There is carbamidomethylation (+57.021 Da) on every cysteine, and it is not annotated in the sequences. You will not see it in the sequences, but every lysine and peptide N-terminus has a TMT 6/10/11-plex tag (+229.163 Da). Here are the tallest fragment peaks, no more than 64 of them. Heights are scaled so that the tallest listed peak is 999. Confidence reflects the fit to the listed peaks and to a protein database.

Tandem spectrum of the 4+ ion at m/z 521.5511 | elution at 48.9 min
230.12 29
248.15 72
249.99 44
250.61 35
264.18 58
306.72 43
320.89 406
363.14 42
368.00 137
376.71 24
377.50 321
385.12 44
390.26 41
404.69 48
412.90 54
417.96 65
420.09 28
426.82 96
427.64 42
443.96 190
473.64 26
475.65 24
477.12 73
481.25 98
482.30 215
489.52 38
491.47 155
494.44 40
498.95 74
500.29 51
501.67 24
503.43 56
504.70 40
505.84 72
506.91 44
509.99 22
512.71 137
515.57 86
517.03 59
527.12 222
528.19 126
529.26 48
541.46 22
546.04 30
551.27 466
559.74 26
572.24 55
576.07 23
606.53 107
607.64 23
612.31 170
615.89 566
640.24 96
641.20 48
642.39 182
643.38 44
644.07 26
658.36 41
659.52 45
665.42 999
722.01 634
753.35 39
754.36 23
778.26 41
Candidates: {"QKHMCSVLQHK": 0.65}
Measured neutral mass: 2082.175 Da
Fragment annotation: b7(2+) at 665.42, b8(2+) at 722.01, b6(2+) at 615.89, y7(2+) at 551.27, b7(3+) at 443.96, b3(2+) at 426.82

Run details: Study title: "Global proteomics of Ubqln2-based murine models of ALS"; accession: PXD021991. The study covers Homo sapiens and Mus musculus. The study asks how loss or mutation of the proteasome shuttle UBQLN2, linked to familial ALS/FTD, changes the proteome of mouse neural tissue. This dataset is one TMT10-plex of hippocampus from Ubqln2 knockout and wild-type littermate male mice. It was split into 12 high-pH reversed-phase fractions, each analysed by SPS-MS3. Peptides were produced with trypsin as the protease. How were the ions fragmented? By CID. Expect fragment mass errors of up to 0.5 m/z.